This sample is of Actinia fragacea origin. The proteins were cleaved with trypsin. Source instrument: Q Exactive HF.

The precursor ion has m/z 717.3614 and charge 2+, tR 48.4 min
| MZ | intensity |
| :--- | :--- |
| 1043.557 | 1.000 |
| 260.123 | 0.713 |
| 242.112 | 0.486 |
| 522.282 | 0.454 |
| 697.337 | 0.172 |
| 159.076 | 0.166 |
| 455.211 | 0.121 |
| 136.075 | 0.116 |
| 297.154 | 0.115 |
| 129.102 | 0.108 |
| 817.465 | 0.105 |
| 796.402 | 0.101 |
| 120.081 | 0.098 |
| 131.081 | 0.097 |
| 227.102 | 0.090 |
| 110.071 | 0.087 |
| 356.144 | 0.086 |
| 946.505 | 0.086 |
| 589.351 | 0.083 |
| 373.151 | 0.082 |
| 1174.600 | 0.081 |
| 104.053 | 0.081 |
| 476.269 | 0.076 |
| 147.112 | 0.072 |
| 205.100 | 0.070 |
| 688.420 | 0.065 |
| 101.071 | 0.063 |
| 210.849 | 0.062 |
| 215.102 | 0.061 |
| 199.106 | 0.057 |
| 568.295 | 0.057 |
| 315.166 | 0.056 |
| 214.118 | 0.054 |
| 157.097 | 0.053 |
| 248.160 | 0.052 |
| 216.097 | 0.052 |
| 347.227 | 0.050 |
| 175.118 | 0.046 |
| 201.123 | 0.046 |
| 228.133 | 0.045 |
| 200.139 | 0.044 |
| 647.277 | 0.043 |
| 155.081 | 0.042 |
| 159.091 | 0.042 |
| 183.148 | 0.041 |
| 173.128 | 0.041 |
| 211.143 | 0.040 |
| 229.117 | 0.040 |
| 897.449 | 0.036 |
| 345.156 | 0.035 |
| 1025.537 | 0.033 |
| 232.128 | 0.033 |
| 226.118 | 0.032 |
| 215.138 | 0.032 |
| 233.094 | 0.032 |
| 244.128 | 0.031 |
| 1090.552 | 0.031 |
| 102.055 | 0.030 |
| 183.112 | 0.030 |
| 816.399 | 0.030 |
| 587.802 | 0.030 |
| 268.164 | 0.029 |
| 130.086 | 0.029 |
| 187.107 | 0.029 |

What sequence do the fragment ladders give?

A neutral mass of 1432.708 Da follows from the precursor at m/z 717.3614 with charge 2+.

y ions, from the C-terminus, starting at water plus a proton (19.018):
y1 147.112: +128.094 = K
y2 248.160: +101.048 = T
y3 347.227: +99.067 = V
y4 476.269: +129.042 = E
y5 589.351: +113.082 = L/I
y6 688.420: +99.069 = V
y7 817.465: +129.045 = E
y8 946.505: +129.040 = E
y9 1043.557: +97.052 = P
y10 1174.600: +131.043 = M
Mass difference, last y ion to MH+: 259.12 = a gap that fits C(+57.02) + V, or K + M, or M + Q (order open)

b ladder as read from the N-terminus, with a proton (1.007) as the base:
b2 159.076: +158.069 = a gap that fits A + S, or G + T (order open)
b3 260.123: +101.047 = T

Result: {158.069}TMPEEVLEVTK, incomplete where a mass is shown. I and L are not distinguished.

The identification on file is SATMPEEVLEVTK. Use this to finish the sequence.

The gap of 158.069 is SA, calculated 158.069.
Its calculated mass is 1432.712 Da, and the precursor gives 1432.708.

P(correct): 99%
Fragment matches: 102.055 -> imm. E, 104.053 -> imm. M, 129.102 -> y1-H2O, 130.086 -> y1-NH3, 131.081 -> a2, 147.112 -> y1, 159.076 -> b2, 173.128 -> int VT-CO, 183.112 -> int VT-H2O, 199.106 -> int PE-CO, 201.123 -> int VT, 205.100 -> int TM-CO, 227.102 -> int PE, 229.117 -> int EV, 232.128 -> a3, 233.094 -> int TM, 242.112 -> b3-H2O, 248.160 -> y2, 260.123 -> b3, 347.227 -> y3, 356.144 -> int PEE, 373.151 -> b4-H2O, 455.211 -> int PEEV, 476.269 -> y4, 522.282 -> y9++, 568.295 -> int PEEVL, 587.802 -> y10++, 589.351 -> y5, 688.420 -> y6, 697.337 -> int PEEVLE, 817.465 -> y7, 946.505 -> y8, 1043.557 -> y9, 1174.600 -> y10